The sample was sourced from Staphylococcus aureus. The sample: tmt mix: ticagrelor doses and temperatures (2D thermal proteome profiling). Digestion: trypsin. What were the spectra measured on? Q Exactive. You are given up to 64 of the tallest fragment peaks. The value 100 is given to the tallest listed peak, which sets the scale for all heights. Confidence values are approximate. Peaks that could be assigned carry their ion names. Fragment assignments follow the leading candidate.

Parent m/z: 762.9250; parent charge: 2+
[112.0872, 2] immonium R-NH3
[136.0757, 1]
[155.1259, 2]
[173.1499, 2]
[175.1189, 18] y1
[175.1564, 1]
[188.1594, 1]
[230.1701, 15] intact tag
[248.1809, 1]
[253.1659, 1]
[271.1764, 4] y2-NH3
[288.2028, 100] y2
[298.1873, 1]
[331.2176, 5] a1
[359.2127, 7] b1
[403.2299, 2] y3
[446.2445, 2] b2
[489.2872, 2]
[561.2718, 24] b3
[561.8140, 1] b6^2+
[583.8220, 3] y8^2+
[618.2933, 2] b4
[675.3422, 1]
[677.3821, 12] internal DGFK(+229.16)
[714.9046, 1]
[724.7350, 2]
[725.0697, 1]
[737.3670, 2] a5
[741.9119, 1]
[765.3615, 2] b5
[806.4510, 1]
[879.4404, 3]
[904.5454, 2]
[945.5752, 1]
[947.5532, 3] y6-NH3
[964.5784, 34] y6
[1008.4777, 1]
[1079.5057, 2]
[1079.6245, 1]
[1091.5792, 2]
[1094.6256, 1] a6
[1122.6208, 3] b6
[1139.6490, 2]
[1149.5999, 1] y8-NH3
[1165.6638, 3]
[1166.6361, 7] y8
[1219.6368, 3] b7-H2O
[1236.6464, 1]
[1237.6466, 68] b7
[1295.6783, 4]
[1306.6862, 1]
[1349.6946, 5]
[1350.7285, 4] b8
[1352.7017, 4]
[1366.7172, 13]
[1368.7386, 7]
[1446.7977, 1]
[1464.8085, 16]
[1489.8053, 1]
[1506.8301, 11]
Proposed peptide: (+229.16)-ESDGFK(+229.16)DIR, 99%
Formula: C61[13C]8H111N15[15N]2O21 | Precursor mass error: +0.3 ppm | Intensity explained: 76% | Backbone bonds with an ion: 8 of 8 | Precursor neutral mass: 1523.835 Da | Order taken from the database: none